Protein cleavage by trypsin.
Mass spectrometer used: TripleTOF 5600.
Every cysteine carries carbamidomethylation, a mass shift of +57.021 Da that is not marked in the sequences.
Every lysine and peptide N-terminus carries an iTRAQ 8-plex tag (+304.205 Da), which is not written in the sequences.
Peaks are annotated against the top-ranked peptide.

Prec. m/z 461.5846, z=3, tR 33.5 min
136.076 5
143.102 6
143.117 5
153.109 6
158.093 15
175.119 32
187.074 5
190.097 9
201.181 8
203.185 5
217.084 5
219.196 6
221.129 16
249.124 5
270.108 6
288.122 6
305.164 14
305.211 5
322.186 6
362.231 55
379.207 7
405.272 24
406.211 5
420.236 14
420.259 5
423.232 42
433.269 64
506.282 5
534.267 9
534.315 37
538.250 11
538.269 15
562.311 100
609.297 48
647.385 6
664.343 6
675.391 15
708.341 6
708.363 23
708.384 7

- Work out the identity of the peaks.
  b3 562.311 | b2 433.269 | b1 362.231 | y5 609.297 | y3 423.232 | a3 534.315 | y1 175.119 | a2 405.272 | y6 708.363 | TF-CO internal 221.129 | b4 675.391 | y1-NH3 158.093 | y2-NH3 305.164 | y2 322.186 | y3-NH3 406.211 | TF internal 249.124 | cleaved tag 305.211

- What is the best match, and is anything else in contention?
  #1 GAEIVADTFR (firm)